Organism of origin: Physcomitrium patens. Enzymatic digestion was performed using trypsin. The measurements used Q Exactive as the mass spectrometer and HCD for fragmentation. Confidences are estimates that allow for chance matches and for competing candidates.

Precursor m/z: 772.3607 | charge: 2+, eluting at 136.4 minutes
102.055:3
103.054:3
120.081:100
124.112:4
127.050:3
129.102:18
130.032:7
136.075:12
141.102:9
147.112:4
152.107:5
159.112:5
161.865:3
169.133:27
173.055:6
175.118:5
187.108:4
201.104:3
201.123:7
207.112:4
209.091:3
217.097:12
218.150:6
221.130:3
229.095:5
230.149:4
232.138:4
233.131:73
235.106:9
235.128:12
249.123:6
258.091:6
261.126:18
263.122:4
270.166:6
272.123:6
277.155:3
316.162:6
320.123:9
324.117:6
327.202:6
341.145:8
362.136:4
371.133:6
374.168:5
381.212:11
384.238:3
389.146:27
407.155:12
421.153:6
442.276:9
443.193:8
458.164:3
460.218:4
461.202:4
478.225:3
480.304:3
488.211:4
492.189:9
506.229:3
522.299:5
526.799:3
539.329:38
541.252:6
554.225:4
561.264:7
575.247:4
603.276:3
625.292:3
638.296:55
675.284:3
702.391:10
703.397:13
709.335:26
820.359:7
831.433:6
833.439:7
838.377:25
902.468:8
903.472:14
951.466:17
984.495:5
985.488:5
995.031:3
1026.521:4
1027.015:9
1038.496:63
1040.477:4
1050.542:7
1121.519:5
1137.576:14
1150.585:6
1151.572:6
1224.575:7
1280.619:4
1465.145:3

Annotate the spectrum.
147.112 [y1]; 218.150 [y2]; 381.212 [y3]; 541.252 [y4]; 638.296 [y5]; 709.335 [y6]; 838.377 [y7]; 951.466 [y8]; 1038.496 [y9]; 1137.576 [y10]; 1224.575 [y11]; 173.055 [b2]; 320.123 [b3]; 407.155 [b4]; 506.229 [b5]; 129.102 [y1-H2O]; 201.123 [y2-NH3]; 820.359 [y7-H2O]; 389.146 [b4-H2O]; 488.211 [b5-H2O]; 575.247 [b6-H2O]; 159.112 [internal-SV-CO]; 187.108 [internal-SV]; 207.112 [internal-FS-CO]; 217.097 [internal-FS-H2O]; 235.106 [internal-FS]; 258.091 [internal-PC(+57.02)]; 421.153 [internal-PC(+57.02)Y]; 492.189 [internal-APC(+57.02)Y]; 102.055 [imm. E]; 120.081 [imm. F]; 136.075 [imm. Y]

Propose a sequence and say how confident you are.
GDFSVSLEAPC(+57.02)YAK
Match confidence: confident

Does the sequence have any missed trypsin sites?
No missed cleavages.

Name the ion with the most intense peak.
At m/z 120.081 the ion is imm. F, which denotes the immonium ion of phenylalanine.

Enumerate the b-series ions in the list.
b2, b3, b4 and b5.

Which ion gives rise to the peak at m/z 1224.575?
Identity of m/z 1224.575: y11 - the last 11 residues (SVSLEAPCYAK), charge 1+.